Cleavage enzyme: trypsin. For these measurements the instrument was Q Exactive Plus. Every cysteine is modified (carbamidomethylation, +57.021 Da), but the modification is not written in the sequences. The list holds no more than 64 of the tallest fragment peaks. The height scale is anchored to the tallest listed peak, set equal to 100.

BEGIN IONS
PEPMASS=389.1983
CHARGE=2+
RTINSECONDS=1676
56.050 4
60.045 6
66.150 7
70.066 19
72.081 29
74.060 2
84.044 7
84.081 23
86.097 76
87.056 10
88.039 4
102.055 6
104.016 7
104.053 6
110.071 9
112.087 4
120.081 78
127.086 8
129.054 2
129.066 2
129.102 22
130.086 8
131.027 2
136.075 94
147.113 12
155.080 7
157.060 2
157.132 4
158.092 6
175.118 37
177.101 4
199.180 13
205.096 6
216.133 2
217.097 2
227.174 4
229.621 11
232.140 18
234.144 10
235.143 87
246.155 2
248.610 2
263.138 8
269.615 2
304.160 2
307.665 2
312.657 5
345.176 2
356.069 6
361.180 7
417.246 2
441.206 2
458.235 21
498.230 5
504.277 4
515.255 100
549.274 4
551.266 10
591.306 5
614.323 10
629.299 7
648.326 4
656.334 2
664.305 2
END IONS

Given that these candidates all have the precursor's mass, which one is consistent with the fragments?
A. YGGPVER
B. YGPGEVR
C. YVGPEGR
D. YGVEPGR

It is C, YVGPEGR.

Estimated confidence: confident, 99%
Identified fragments: 515.255 is y5, 136.075 is immonium Y, 235.143 is a2, 175.118 is y1, 72.081 is immonium V, 458.235 is y4, 70.066 is immonium P, 232.140 is y2, 229.621 is y4^2, 614.323 is y6, 263.138 is b2, 127.086 is int. GP-CO, 84.044 is immonium E-H2O, 155.080 is int. GP, 361.180 is y3, 102.055 is immonium E, 158.092 is y1-NH3, 498.230 is y5-NH3, 112.087 is immonium R-NH3, 307.665 is y6^2, 441.206 is y4-NH3